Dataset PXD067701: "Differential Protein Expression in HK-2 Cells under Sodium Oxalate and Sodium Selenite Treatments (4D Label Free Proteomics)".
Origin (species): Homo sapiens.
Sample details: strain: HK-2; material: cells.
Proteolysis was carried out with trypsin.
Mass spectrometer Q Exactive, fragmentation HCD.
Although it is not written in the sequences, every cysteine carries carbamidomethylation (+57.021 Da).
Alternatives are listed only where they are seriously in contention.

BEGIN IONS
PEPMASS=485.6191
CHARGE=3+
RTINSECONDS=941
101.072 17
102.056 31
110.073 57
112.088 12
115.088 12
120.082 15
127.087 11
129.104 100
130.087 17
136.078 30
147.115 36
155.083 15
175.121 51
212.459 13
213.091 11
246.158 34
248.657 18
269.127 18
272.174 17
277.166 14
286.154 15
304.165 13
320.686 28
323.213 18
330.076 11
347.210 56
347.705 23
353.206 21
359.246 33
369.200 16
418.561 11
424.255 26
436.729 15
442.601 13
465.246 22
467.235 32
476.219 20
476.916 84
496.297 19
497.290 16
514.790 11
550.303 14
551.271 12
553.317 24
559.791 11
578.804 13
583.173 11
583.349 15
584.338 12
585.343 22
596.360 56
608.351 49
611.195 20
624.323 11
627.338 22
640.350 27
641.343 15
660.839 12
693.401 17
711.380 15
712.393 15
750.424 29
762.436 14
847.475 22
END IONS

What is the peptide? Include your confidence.
ERPPKPGPPVQPR, probability 0.99

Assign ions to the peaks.
Q immonium (101.072) | a1 (102.056) | R-NH3 immonium (112.088) | y1 (175.121) | b2-NH3 (269.127) | y2 (272.174) | b2 (286.154) | y6++ (347.210) | b6++ (353.206) | y12+++ (442.601) | y11++ (585.343) | y5 (596.360) | b5 (608.351) | y6 (693.401) | y7 (750.424) | b7 (762.436) | y8 (847.475)